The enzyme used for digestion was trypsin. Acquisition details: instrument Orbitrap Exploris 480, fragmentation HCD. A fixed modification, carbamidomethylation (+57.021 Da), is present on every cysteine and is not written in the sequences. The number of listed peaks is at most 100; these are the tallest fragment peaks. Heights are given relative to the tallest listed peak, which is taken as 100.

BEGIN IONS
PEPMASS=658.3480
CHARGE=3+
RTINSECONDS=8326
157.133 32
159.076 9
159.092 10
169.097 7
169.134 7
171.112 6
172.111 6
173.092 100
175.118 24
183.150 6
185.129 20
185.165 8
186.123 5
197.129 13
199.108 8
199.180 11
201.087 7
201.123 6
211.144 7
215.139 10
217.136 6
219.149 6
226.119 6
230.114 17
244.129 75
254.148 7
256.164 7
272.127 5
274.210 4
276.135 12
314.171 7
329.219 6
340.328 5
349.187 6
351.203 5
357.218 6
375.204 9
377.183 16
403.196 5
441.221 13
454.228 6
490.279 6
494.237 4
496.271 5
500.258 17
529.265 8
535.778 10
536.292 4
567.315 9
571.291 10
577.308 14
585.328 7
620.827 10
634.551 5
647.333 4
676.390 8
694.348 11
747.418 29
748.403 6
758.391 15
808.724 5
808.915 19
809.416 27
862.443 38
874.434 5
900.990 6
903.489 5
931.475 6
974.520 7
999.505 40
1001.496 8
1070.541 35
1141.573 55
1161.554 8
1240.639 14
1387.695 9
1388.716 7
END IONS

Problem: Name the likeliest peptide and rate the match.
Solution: TAAITGAFVAAHDAVSAMLR (99%)

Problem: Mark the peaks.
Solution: int. AI-CO 157.13, int. TG 159.08, int. VA 171.11, b2 173.09, y1 175.12, int. AI 185.13, int. IT-H2O 197.13, int. IT 215.14, b3-H2O 226.12, int. TGA 230.11, b3 244.13, int. AAI 256.16, int. GAF 276.14, a4 329.22, b4 357.22, int. GAFV 375.20, int. TGAF 377.18, y4 490.28, y9 2+ 500.26, y10 2+ 535.78, y11 2+ 571.29, y5 577.31, y12 2+ 620.83, y6 676.39, y13 2+ 694.35, y7 747.42, y15 2+ 758.39, y16 2+ 808.92, y16 2+ isotope 809.42, y8 862.44, y18 2+ 900.99, b10 903.49, b11 974.52, y9 999.51, y10 1070.54, y11 1141.57, y12 1240.64, y13 1387.70